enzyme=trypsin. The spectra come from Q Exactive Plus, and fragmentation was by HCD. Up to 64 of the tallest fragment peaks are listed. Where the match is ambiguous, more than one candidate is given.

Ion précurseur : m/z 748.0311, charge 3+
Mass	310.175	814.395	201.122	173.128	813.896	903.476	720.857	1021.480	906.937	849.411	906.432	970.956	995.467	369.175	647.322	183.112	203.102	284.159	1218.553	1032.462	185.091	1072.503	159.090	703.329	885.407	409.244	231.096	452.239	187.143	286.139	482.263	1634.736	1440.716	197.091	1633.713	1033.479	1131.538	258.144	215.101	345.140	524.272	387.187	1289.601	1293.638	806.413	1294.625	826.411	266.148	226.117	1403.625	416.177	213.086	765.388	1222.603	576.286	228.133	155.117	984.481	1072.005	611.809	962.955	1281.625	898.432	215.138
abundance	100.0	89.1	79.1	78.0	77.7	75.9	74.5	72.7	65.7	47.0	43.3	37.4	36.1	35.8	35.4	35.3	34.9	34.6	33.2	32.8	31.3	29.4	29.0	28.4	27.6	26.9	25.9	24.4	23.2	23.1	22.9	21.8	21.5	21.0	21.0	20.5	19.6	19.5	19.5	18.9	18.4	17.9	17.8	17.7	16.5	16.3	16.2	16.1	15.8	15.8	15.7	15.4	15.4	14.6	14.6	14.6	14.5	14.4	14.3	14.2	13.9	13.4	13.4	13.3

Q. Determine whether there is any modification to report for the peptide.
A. Negative.

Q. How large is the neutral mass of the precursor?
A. The expression (m/z − 1.00728) × 3 evaluates to 2241.071 Da.

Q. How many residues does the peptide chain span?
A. 20 residues.

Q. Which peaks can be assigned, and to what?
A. 310.18 y2; 814.40 y14^2+i; 201.12 b2; 173.13 a2; 813.90 y14^2; 720.86 y13^2; 1021.48 y18^2; 906.94 y16^2; 849.41 y15^2; 970.96 y17^2; 995.47 y9; 647.32 y12^2; 183.11 b2-H2O; 203.10 int. TT; 284.16 b3-H2O; 185.09 int. PS; 1072.50 y19^2+i; 159.09 imm. W; 409.24 y3; 231.10 int. TE; 1440.72 y13; 215.10 int. DV; 345.14 int. TQD; 524.27 y4; 1293.64 y12; 416.18 int. TQDA; 213.09 int. TE-H2O; 1222.60 y11; 576.29 y10^2; 1072.01 y19^2; 611.81 y11^2

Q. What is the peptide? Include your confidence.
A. VTTQDAWFAARPSGTEDVYK
Estimated probability: 99%
Other possibilities: none